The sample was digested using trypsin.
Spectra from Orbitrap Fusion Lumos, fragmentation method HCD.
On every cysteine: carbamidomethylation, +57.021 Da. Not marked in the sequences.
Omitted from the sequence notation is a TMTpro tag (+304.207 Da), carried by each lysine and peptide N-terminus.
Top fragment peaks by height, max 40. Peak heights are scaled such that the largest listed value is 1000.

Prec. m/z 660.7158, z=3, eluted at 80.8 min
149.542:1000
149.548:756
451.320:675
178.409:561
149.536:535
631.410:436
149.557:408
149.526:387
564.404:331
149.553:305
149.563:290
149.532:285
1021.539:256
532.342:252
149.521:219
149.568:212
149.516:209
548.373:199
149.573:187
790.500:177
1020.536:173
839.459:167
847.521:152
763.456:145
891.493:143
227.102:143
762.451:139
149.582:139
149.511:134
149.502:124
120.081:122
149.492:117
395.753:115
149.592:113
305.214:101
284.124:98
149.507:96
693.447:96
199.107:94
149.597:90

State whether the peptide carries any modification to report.
No modification to report.

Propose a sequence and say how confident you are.
NLVMEELGPELK (confidence 99%)

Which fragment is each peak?
451.320 is y1; 631.410 is b3; 564.404 is y2; 532.342 is b2; 790.500 is y4; 1020.536 is b6; 847.521 is y5; 891.493 is b5; 762.451 is b4; 395.753 is y4^2; 305.214 is cleaved tag; 284.124 is internal-GPE; 693.447 is y3